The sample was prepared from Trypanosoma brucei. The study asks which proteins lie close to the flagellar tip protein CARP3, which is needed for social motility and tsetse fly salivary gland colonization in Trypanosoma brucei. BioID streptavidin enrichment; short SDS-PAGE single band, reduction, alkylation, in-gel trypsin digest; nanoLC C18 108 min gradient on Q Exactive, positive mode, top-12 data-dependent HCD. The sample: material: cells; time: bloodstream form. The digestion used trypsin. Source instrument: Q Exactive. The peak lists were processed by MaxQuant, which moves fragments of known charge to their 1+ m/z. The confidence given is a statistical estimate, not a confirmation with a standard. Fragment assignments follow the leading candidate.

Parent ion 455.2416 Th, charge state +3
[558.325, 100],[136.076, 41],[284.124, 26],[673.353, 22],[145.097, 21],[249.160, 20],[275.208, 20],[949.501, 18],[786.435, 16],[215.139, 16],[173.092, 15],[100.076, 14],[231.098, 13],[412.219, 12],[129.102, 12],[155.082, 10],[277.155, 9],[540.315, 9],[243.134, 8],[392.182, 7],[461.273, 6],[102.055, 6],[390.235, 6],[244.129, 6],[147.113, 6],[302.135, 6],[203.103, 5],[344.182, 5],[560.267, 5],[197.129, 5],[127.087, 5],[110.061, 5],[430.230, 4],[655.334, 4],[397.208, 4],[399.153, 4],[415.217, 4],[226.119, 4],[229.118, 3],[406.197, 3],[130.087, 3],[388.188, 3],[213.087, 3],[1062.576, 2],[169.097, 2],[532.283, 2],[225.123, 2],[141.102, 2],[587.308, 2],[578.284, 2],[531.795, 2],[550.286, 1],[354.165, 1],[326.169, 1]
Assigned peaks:
102.055  Imm-E
129.102  y1-H2O
130.087  y1-NH3
136.076  Imm-Y
141.102  internal PA-CO
145.097  a2
147.113  y1
155.082  b2-H2O
169.097  internal PA
173.092  b2
203.103  internal TE-CO
213.087  internal DP
215.139  internal EL-CO
225.123  internal EL-H2O
229.118  internal LD
231.098  internal TE
243.134  internal EL
244.129  internal DK
249.160  internal LY-CO
275.208  y2
277.155  internal LY
284.124  b3-H2O
302.135  b3
326.169  internal LDP
344.182  internal TEL
388.188  internal ELY-H2O
390.235  y3
392.182  internal YLD
397.208  b4-H2O
399.153  internal DPAD
406.197  internal ELY
412.219  internal PADK
415.217  b4
461.273  y4
531.795  y9 2+
540.315  y5-H2O
550.286  a5
558.325  y5
560.267  b5-H2O
578.284  b5
587.308  y10-H2O 2+
655.334  y6-H2O
673.353  y6
786.435  y7
949.501  y8
1062.576  y9
Peptide call: ATELYLDPADKK
Match confidence: high
Other candidates: n/a
Precursor error: -0.1 ppm; Share of listed intensity explained: 93%; Cleavages seen: 10 of 11; Protein match: Acetyl-CoA carboxylase, putative (Tb08.10K10.720, Q57YR7); Precursor neutral mass: 1362.703 Da